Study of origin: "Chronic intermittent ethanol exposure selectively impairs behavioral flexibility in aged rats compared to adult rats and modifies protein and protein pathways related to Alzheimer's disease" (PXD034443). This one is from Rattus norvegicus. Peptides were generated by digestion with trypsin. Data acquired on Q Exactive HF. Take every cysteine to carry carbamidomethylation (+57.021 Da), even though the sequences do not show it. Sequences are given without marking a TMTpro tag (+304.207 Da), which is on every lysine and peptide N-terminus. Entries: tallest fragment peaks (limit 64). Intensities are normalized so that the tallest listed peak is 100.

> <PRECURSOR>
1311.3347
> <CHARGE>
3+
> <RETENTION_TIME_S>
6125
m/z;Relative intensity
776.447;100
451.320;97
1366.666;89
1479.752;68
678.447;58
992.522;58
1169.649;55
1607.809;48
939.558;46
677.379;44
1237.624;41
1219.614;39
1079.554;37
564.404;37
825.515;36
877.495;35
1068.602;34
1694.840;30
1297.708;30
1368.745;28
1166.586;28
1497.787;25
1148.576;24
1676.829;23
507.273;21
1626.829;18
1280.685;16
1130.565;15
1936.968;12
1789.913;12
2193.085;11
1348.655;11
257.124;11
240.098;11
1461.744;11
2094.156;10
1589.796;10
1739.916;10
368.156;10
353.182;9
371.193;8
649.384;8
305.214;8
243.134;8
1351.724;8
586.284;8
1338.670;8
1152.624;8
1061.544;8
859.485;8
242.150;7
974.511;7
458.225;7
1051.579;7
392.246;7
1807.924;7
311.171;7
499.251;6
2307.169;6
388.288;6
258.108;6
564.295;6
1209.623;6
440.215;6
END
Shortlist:
1. SDGLVTDSSAELQSLEQQLEEAQTENFNIK, probability 0.99
Formula: C155[13C]14H273N39[15N]4O63 | Calculated monoisotopic mass: 3930.9831 Da | Mass error: -0.2 ppm | Matched intensity: 96% | Protein: Early endosome antigen 1 (Eea1, A0A8I6AIN6) | Species: Rattus norvegicus | Observed mass: 3930.982 Da
Peak annotations: int EQ-H2O (240.098) | int LQ (242.150) | int EL (243.134) | int QQ (257.124) | int EQ (258.108) | intact tag (305.214) | int ELQ-H2O (353.182) | int ELQ (371.193) | b1+ (392.246) | y1+ (451.320) | int ELQS (458.225) | int LEQQ (499.251) | b2+ (507.273) | b3+ (564.295) | y2+ (564.404) | a4+ (649.384) | b4+ (677.379) | y3+ (678.447) | b5+ (776.447) | y4+ (825.515) | b6-H2O+ (859.485) | b6+ (877.495) | y5+ (939.558) | b7-H2O+ (974.511) | b7+ (992.522) | y6-NH3+ (1051.579) | b8-H2O+ (1061.544) | y6+ (1068.602) | b8+ (1079.554) | b9-H2O+ (1148.576) | y7-NH3+ (1152.624) | b9+ (1166.586) | y7+ (1169.649) | a10+ (1209.623) | b10-H2O+ (1219.614) | b10+ (1237.624) | y8-NH3+ (1280.685) | y8+ (1297.708) | a11+ (1338.670) | b11-H2O+ (1348.655) | y9-NH3+ (1351.724) | b11+ (1366.666) | y9+ (1368.745) | b12-H2O+ (1461.744) | b12+ (1479.752) | y10+ (1497.787) | b13-H2O+ (1589.796) | b13+ (1607.809) | y11+ (1626.829) | b14-H2O+ (1676.829) | b14+ (1694.840) | y12+ (1739.916) | b15-H2O+ (1789.913) | b15+ (1807.924) | b16+ (1936.968) | b18+ (2193.085) | y17-H2O+ (2307.169)